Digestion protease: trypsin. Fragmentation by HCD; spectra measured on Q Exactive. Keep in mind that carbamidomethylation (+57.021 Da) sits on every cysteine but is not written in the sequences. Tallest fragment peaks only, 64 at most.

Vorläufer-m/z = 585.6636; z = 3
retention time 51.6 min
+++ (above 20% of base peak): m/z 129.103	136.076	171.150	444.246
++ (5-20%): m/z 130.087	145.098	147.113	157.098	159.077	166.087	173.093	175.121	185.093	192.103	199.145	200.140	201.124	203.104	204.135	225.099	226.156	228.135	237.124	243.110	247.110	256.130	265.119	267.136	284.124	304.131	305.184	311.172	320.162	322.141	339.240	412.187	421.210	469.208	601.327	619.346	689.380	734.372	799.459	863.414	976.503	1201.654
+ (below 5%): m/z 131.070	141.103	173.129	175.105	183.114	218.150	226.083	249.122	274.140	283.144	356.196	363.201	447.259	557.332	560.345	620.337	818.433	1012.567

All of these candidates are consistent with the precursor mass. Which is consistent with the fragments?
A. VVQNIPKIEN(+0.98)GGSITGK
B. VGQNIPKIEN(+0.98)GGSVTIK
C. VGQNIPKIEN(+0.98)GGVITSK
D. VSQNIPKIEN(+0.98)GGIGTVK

Answer: A
b and y ions matched: 10 for A, 2 for B, 2 for C and 1 for D.

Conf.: fairly confident
Assignments: 147.113 = y1; 204.135 = y2; 305.184 = y3; 619.346 = y7; 734.372 = y8; 863.414 = y9; 976.503 = y10; 1201.654 = y12; 601.327 = y12^2; 199.145 = b2; 129.103 = y1-H2O; 130.087 = y1-NH3; 201.124 = y4-NH3^2; 171.150 = a2; 339.240 = int. IPK; 356.196 = int. QNI